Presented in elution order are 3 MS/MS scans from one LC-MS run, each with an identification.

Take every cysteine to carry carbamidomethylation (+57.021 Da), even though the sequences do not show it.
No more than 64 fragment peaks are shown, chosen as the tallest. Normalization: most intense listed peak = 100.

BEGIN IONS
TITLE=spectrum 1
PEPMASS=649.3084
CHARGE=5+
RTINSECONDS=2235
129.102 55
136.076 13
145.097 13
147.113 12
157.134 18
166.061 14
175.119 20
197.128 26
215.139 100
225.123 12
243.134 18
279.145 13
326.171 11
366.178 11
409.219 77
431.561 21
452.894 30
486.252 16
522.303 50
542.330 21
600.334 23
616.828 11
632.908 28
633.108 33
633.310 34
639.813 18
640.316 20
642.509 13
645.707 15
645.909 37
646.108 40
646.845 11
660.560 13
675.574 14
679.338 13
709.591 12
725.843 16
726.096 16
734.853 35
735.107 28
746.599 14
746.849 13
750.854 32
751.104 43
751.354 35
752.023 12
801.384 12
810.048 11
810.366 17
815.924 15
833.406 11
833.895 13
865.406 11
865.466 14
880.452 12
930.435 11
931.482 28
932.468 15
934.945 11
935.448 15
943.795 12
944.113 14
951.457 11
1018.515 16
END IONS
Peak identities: 175.119 y1, 409.219 y3, 522.303 y4, 486.252 y8^2, 452.894 y11^3, 243.134 b2, 225.123 b2-18, 326.171 b3-18, 215.139 a2, 645.707 prec-18^5, 645.909 prec-17^5, 646.108 prec-17^5 13C
Top hit: ELTAEKRLEGQEEEEDNRDSSM(+15.99)KLSFR
Estimated probability: 90%
Could also be: none in contention
Formula: C132H216N40O53S; Error: -3.1 ppm

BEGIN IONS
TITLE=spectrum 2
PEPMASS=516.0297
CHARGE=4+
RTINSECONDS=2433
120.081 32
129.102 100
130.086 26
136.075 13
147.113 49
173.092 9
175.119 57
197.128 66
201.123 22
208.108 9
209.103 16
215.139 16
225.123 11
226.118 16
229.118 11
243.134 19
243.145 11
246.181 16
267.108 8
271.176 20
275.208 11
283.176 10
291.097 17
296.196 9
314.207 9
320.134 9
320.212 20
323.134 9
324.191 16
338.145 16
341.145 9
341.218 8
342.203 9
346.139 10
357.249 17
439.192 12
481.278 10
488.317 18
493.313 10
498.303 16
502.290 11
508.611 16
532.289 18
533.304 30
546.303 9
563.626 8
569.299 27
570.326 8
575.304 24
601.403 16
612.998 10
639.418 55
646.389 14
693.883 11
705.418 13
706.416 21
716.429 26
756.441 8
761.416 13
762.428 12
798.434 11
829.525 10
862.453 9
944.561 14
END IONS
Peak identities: 147.113 y1, 246.181 y2, 488.317 y4, 601.403 y5, 716.429 y6, 693.883 y12^2, 508.611 y13^3, 532.289 y14^3, 862.453 y15^2, 575.304 y15^3, 612.998 y16^3, 225.123 b2, 129.102 y1-18, 130.086 y1-17, 357.249 y3-17, 197.128 a2, 320.134 internal-EAH-18, 338.145 internal-EAH, 342.203 internal-IDL
Top hit: (-17.03)-QLIEAHEQGKDIDLNKVK
Estimated probability: 99%
Could also be: none in contention
Formula: C90H149N25O30; Error: -0.3 ppm

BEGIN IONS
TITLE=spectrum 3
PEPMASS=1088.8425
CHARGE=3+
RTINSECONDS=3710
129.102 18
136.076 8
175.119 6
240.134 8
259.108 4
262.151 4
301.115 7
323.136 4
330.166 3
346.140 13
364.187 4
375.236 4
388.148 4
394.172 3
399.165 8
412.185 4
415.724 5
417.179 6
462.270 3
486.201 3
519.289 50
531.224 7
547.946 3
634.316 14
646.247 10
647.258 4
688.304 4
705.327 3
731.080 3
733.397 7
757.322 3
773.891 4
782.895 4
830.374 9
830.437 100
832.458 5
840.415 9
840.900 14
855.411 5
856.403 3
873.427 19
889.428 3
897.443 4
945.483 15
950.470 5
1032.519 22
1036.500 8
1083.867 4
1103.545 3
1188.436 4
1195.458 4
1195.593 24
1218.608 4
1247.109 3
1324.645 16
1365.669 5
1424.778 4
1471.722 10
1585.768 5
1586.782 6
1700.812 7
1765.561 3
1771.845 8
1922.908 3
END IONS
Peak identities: 175.119 y1, 262.151 y2, 375.236 y3, 462.270 y4, 519.289 y5, 634.316 y6, 733.397 y7, 830.437 y8, 415.724 y8^2, 259.108 b2, 346.140 b3, 417.179 b4, 531.224 b5, 646.247 b6, 782.895 b14^2, 399.165 b4-18, 757.322 b7-17, 855.411 b8-18, 773.891 b14-18^2, 1922.908 b17-18, 301.115 internal-AND, 330.166 internal-TVE, 364.187 internal-VYT, 388.148 internal-SAND, 136.076 imm. Y
Top hit: (-17.03)-QFSANDKVYTVEKADNFEYSDPVDGSISR
Estimated probability: 99%
Could also be: none in contention
Formula: C143H210N36O52; Error: +5.0 ppm

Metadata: The sample was taken from Homo sapiens. Conditions of this sample: clinical group: histologically normal; time: fetal; material: gut; extract: basic reversed-phase peptide fractionation; method: basic reversed-phase fractionation, LTQ Orbitrap Elite; fraction: 13. For digestion, trypsin was used. Spectra were acquired by HCD fragmentation.